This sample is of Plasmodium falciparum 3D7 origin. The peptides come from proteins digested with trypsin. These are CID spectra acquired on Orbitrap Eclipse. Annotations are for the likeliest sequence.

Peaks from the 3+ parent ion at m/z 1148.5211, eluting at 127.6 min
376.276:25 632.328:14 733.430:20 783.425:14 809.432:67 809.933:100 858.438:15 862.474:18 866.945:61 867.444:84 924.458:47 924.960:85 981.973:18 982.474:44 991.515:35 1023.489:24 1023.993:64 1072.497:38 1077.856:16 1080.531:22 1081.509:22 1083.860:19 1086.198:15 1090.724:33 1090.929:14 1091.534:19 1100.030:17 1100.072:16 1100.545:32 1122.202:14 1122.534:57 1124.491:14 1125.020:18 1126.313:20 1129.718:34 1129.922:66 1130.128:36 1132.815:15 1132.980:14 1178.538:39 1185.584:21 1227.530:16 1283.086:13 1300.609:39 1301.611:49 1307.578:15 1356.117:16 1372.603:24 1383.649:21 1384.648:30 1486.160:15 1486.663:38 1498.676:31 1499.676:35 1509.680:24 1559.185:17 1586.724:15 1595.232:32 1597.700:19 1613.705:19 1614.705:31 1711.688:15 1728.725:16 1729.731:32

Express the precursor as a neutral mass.
It is 3442.541 Da, since (m/z − 1.00728) × 3 gives that value.

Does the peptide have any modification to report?
Yes, this peptide carries a TMT 6/10/11-plex tag on the N-terminus, carbamidomethylation on C6, phosphorylation on T10 and a TMT 6/10/11-plex tag on K24.

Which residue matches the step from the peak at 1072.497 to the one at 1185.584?
The gap comes to 113.087. The residue that fits is leucine or isoleucine (L/I), residue mass 113.084.

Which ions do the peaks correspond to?
809.933 is y11++ isotope | 924.960 is y13++ isotope | 867.444 is y12++ isotope | 809.432 is y11++ | 866.945 is y12++ | 1301.611 is b9 isotope | 924.458 is y13++ | 1300.609 is b9 | 1072.497 is b7 | 1499.676 is b11-H3PO4 isotope | 991.515 is y6 | 1729.731 is b13-H3PO4 isotope | 1614.705 is b12-H3PO4 isotope | 1498.676 is b11-H3PO4 | 1384.648 is b10-H3PO4 isotope | 376.276 is y1 | 1023.489 is y15-H3PO4++ | 1185.584 is b8 | 1383.649 is b10-H3PO4 | 733.430 is y4 | 1613.705 is b12-H3PO4 | 981.973 is y14++ | 862.474 is y5 | 1728.725 is b13-H3PO4 | 1711.688 is b12 | 858.438 is y12-NH3++ | 783.425 is b5

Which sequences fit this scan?
[TMT6plex]-VGSYFC[Carbamidomethyl]EIDT[Phospho]DDDIIERDEEEVEK[TMT6plex]
Probability correct: 0.99

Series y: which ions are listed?
y1, y4, y5, y6, y11, y12, y13 and y14.

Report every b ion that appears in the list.
b5, b7, b8, b9 and b12.

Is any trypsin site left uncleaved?
1 missed: after R17.